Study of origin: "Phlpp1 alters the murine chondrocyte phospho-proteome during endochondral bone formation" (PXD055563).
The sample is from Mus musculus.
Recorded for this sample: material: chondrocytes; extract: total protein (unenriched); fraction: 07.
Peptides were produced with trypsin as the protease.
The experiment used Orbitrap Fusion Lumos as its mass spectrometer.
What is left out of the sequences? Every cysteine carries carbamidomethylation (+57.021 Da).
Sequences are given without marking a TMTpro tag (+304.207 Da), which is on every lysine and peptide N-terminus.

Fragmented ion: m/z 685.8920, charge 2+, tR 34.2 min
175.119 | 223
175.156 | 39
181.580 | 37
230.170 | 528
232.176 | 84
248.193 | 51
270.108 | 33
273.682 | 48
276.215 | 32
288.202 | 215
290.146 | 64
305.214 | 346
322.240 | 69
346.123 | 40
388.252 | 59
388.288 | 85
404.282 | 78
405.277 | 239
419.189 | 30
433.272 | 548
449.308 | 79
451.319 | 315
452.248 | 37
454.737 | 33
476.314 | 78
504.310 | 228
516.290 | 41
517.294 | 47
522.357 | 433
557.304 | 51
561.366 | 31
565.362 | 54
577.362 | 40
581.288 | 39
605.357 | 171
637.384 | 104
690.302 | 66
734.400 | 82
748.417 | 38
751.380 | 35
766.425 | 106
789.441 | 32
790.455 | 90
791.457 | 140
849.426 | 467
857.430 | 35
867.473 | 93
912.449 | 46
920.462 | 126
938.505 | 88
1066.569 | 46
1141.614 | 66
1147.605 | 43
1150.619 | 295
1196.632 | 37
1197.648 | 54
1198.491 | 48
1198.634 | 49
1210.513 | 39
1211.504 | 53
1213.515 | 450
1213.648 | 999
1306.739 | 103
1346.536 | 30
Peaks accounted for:
- y1 +K, 451.32
- y2 +A, 522.36
- y3 +N(deam), 637.38
- y4 +E, 766.43
- y5 +T, 867.47
- y6 +A, 938.51
- b1 +Q, 433.27
- b2 +A, 504.31
- b3 +T, 605.36
- b4 +E, 734.40
- b5 +N(deam), 849.43
- b6 +A, 920.46
- y4-18, 748.42
- a1, 405.28
- a2, 476.31
- a3, 577.36
- int TEN(deam), 346.12
- tag ion, 305.21
ID: QATEN(deam)AK (confidence 99%)
PTMs: deamidation on N5; Molecular formula: C46[13C]14H101N11[15N]4O20; Monoisotopic mass: 1369.7698 Da; Mass error: -0.3 ppm; Explained intensity: 42%; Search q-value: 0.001; Taxon: Mus musculus; Precursor neutral mass: 1369.769 Da